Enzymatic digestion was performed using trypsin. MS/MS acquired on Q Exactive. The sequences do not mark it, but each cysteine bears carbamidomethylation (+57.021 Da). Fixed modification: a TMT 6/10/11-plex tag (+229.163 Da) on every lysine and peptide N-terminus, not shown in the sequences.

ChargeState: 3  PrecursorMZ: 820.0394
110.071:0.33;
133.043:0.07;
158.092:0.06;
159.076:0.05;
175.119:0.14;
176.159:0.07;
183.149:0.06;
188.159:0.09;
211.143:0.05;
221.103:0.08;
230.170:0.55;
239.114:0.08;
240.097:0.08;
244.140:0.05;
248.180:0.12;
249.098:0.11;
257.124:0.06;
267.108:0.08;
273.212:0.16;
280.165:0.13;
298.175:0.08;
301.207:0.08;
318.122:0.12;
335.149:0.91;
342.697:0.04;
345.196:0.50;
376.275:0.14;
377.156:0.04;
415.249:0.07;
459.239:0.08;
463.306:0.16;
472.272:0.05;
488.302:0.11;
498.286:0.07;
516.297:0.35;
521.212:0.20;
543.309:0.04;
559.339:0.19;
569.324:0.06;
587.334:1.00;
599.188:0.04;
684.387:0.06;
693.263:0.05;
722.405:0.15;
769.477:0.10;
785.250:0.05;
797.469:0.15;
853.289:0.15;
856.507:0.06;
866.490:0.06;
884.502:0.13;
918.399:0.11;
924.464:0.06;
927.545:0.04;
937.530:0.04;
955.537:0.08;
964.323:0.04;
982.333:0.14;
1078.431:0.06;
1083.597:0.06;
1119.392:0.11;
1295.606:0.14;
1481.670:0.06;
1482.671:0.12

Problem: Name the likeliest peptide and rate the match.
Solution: AGGTAPLSAQQQHECGDADCR (confidence 99%)

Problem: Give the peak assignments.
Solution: 175.12 y1 | 335.15 y2 | 521.21 y4 | 693.26 y6 | 853.29 y7 | 982.33 y8 | 1119.39 y9 | 301.21 b1 | 415.25 b3 | 516.30 b4 | 587.33 b5 | 684.39 b6 | 797.47 b7 | 884.50 b8 | 955.54 b9 | 1083.60 b10 | 158.09 y1-NH3 | 318.12 y2-NH3 | 964.32 y8-H2O | 498.29 b4-H2O | 569.32 b5-H2O | 866.49 b8-H2O | 937.53 b9-H2O | 273.21 a1 | 488.30 a4 | 559.34 a5 | 769.48 a7 | 856.51 a8 | 927.55 a9 | 159.08 int GT | 183.15 int PL-CO | 211.14 int PL | 239.11 int HE-CO | 249.10 int HE-H2O | 257.12 int QQ | 267.11 int HE | 280.17 int PLS-H2O | 298.18 int PLS | 110.07 imm H | 133.04 imm C(cam) | 230.17 intact tag

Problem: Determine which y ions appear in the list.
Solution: y1, y2, y4, y6, y7, y8 and y9.

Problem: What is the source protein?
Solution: F-box/LRR-repeat protein 17 (FBXL17, Q9UF56), residues 281 to 301.

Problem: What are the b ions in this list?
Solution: b1, b3, b4, b5, b6, b7, b8, b9 and b10.

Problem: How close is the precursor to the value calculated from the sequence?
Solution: The m/z should be 820.0394 in theory, so the error is 0.0 ppm.